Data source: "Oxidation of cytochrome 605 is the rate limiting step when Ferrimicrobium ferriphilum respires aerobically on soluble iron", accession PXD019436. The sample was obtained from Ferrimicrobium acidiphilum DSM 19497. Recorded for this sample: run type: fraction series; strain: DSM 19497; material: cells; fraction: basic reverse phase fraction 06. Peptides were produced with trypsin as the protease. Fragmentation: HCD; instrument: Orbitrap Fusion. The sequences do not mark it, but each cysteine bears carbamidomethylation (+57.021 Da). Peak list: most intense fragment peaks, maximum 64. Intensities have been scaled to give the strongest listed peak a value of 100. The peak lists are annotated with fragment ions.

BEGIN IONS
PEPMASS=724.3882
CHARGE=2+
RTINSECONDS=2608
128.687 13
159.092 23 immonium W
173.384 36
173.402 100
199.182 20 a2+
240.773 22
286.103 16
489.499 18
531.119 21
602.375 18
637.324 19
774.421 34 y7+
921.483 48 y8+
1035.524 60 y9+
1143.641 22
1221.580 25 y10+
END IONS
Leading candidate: LLWNFGDINSLR
Conf.: fairly high, 90%
Theoretical neutral mass: 1446.7619 Da
Precursor mass error: -0.1 ppm
Intensity explained: 42%
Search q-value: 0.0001
Protein: Choice-of-anchor A domain-containing protein (FEAC_23080, A0A0D8FRM0)
Species: Ferrimicrobium acidiphilum
Neutral mass: 1446.762 Da
Order not fixed by the main ion series: G6-R12